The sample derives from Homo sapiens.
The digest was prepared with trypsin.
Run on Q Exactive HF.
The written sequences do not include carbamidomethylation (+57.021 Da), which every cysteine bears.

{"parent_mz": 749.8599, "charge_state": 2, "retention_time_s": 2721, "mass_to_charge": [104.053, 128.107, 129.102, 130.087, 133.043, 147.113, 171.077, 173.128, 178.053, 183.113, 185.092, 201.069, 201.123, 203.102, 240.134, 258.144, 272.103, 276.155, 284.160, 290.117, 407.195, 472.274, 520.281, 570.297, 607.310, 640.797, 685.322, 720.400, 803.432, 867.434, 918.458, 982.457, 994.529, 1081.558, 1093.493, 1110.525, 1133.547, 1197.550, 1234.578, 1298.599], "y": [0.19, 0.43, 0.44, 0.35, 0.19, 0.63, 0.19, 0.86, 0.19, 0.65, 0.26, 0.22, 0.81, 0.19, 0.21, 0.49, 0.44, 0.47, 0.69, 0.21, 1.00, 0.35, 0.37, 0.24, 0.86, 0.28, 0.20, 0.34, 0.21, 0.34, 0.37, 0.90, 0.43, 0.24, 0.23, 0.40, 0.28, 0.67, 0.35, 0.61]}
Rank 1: VTTSQDM(ox)LSIMEK
Posterior probability: 99%
Other contenders: none
Elemental formula: C61H107N15O24S2
Error: -0.2 ppm
Cleavages seen: 11 of 12
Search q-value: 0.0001
Organism: Homo sapiens
Residues whose order the peaks leave open: V1-T2
Matched peaks:
  104.05 immonium M
  129.10 y1-H2O+
  130.09 y1-NH3+
  147.11 y1+
  173.13 a2+
  183.11 b2-H2O+
  185.09 int(TT-H2O)
  201.12 b2+
  203.10 int(TT)
  258.14 y2-H2O+
  276.16 y2+
  284.16 b3-H2O+
  407.20 y3+
  520.28 y4+
  607.31 y5+
  640.80 y11-H2O++
  720.40 y6+
  803.43 y7-CH4SO+
  867.43 y7+
  918.46 y8-CH4SO+
  982.46 y8+
  1093.49 y9-NH3+
  1110.53 y9+
  1133.55 y10-CH4SO+
  1197.55 y10+
  1298.60 y11+
Probably co-isolated: MSAVEGICTSESPVIDHQGTK, 3+, precursor 749.35. Ions: b3+ 290.12, y5+ 570.30, y6+ 685.32, y9+ 994.53, y10+ 1081.56